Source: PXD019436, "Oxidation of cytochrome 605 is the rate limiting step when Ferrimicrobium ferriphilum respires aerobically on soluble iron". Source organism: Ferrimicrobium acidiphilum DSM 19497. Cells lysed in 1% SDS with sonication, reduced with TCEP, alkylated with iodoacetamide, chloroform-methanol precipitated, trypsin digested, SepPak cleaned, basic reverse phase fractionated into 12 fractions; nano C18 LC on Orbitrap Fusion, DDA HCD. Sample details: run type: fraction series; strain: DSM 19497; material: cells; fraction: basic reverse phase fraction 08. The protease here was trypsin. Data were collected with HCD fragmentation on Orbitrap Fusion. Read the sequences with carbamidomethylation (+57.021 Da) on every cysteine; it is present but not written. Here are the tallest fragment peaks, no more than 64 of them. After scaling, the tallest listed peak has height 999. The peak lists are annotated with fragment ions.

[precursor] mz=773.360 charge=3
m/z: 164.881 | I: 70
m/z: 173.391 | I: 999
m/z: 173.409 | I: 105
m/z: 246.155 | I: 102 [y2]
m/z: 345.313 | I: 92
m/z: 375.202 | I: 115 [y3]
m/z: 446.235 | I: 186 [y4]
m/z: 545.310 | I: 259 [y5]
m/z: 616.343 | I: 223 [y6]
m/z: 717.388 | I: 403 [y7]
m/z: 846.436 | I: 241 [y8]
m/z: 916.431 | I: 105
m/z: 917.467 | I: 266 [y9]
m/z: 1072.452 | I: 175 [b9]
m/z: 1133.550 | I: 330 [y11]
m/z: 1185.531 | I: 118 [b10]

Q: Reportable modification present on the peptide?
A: No, there is none to report.

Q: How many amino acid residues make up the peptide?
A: The peptide is 21 residues long.

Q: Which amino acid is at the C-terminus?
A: That is arginine (R).

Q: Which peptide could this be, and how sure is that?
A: GAEQSYCYLLSEAETAVAEAR
Conf.: 99%
Close rivals: -

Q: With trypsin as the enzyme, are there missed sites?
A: No missed cleavages.

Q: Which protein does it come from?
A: ATP-dependent DNA helicase RecG (recG, A0A0D8FYG0), residues 609 to 629.

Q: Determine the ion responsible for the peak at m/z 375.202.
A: You are looking at y3 at m/z 375.202, which corresponds to the last 3 residues (EAR), charge 1+.